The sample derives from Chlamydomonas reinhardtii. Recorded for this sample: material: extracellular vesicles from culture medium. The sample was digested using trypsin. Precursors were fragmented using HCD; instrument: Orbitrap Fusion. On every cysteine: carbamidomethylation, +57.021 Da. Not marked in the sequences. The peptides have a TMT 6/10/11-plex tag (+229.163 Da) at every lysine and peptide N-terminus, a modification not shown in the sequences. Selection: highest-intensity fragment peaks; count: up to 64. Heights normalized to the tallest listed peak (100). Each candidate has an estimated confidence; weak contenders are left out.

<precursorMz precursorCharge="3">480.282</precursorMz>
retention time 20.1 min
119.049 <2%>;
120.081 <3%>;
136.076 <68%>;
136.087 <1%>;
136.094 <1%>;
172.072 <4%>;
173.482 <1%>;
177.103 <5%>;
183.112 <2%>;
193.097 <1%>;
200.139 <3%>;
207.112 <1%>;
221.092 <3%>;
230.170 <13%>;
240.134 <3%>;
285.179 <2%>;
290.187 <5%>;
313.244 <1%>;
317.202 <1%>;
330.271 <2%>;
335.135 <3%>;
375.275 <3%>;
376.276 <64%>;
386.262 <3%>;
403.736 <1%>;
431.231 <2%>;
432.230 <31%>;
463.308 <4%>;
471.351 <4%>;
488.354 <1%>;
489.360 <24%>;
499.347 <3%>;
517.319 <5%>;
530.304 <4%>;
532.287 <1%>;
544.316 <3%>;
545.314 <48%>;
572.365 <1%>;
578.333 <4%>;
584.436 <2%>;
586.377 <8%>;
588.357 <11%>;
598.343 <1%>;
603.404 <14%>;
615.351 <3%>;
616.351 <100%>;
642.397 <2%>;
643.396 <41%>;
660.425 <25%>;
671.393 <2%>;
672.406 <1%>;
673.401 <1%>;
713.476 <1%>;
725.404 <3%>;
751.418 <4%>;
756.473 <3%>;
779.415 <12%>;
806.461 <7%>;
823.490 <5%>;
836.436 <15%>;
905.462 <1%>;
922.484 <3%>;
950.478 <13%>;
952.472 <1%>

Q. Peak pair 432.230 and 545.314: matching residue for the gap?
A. That is a gap of 113.084, so it matches leucine or isoleucine (L/I) (residue mass 113.084).

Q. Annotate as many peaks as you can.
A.
immonium Y	136.076
int. GN	172.072
int. YG-CO	193.097
int. YG	221.092
tag ion	230.170
b1	317.202
int. YGN	335.135
y1	376.276
y5-NH3^2+	403.736
b2	432.230
y2-H2O	471.351
y2	489.360
a3	517.319
b3	545.314
y3-NH3	586.377
a4	588.357
b4-H2O	598.343
y3	603.404
b4	616.351
y4-NH3	643.396
y4	660.425
a5	751.418
b5	779.415
y5-NH3	806.461
y5	823.490
b6	836.436
a7	922.484
b7	950.478

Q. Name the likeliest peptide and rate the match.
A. SDLAYGNLK
Est. probability: 0.99

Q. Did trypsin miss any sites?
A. No, none.